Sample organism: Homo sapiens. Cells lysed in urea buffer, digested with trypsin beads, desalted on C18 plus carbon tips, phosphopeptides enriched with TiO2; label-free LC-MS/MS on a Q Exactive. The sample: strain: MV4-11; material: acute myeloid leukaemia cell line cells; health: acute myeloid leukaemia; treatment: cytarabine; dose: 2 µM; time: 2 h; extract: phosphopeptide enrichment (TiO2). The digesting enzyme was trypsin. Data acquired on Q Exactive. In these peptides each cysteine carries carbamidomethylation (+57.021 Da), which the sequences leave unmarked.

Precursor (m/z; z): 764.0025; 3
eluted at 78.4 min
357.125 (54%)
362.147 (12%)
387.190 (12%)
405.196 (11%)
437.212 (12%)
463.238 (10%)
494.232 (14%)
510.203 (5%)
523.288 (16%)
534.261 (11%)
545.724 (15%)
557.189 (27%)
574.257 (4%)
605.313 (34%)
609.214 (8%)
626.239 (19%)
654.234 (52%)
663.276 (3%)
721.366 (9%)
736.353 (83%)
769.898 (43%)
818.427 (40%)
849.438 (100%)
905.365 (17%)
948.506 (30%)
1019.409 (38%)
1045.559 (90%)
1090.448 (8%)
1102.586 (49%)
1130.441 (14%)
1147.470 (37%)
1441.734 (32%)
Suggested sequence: [Gln->pyro-Glu]-QMNMS[Phospho]PPPGNAGPVIMSIEEK (0.99)
Formula: C94H153N24O34PS3
Precursor error: -1.1 ppm
Explained intensity: 89%
Cleavages seen: 11 of 20
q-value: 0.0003
Labelled peaks:
y7	849.438
y9	1045.559
y6	736.353
b3	357.125
b6-H3PO4	654.234
y10	1102.586
y15 2+	769.898
y16 2+	818.427
b10-H3PO4	1019.409
b12-H3PO4	1147.470
y5	605.313
y14	1441.734
y8	948.506
b5-H3PO4	557.189
b9-H3PO4	905.365
y9 2+	523.288
internal PPGNAG	494.232
y3-H2O	387.190
internal PPGNA	437.212
y3	405.196
y14 2+	721.366
b11-H3PO4	1090.448